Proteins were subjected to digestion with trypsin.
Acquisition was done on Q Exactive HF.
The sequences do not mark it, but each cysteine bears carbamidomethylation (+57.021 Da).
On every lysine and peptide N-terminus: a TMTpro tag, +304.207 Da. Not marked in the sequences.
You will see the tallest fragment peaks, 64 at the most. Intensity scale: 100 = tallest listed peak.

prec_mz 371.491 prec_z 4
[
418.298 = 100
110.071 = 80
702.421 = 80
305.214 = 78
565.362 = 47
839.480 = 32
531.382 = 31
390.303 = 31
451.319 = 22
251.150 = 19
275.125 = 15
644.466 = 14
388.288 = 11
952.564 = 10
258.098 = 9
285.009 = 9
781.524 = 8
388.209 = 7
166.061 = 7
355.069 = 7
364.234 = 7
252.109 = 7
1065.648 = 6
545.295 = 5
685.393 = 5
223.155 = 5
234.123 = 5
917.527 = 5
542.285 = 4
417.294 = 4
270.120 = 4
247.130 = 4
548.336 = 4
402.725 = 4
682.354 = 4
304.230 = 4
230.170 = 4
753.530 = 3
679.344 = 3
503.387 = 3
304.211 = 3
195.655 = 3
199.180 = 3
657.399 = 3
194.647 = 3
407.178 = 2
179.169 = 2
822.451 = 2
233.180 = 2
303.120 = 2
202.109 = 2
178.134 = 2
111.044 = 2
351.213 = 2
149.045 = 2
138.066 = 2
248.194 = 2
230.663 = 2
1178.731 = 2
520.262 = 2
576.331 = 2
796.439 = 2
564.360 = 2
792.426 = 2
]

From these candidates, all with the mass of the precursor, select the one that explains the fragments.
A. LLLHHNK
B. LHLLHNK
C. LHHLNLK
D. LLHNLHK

Result: A, LLLHHNK. Compare the matched b and y ions: 10 for A, 6 for B, 3 for C and 5 for D.

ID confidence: 0.99
Identified fragments: 451.319: y1 | 565.362: y2 | 702.421: y3 | 839.480: y4 | 952.564: y5 | 1065.648: y6 | 418.298: b1 | 531.382: b2 | 644.466: b3 | 781.524: b4 | 548.336: y2-17 | 685.393: y3-17 | 822.451: y4-17 | 390.303: a1 | 503.387: a2 | 753.530: a4 | 223.155: int. LH-28 | 247.130: int. HH-28 | 251.150: int. LH | 252.109: int. HN | 275.125: int. HH | 364.234: int. LLH | 388.209: int. LHH | 110.071: imm. H | 305.214: intact tag